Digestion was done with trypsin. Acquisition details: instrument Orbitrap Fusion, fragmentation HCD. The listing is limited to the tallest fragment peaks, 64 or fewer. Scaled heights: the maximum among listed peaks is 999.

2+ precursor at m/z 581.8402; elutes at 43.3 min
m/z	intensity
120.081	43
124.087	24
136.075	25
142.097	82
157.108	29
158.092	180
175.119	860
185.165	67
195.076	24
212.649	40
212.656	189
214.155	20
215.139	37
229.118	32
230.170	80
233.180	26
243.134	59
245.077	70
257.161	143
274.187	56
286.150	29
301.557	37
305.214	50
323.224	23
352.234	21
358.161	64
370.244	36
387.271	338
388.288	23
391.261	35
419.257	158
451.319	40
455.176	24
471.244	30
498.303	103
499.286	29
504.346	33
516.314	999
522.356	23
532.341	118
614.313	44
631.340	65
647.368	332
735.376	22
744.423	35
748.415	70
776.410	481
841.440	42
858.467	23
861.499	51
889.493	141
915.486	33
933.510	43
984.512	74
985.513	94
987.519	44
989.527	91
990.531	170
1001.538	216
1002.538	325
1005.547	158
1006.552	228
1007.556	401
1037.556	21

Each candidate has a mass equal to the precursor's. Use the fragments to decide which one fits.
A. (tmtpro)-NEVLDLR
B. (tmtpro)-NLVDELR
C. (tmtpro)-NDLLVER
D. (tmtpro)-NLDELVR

D, that is, (tmtpro)-NLDELVR.

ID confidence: very high, 99%
Peak annotations: {"y1-H2O": 157.108, "y1-NH3": 158.092, "y1": 175.119, "int. EL-CO": 215.139, "int. LD": 229.118, "int. EL": 243.134, "int. DE": 245.077, "y2-NH3": 257.161, "y2": 274.187, "cleaved tag": 305.214, "int. LDE": 358.161, "y3-NH3": 370.244, "y3": 387.271, "a1": 391.261, "b1": 419.257, "int. LDEL": 471.244, "y4-H2O": 498.303, "y4-NH3": 499.286, "a2": 504.346, "y4": 516.314, "b2": 532.341, "y5-NH3": 614.313, "y5": 631.340, "b3": 647.368, "y6": 744.423, "a4": 748.415, "b4": 776.410, "a5": 861.499, "b5": 889.493}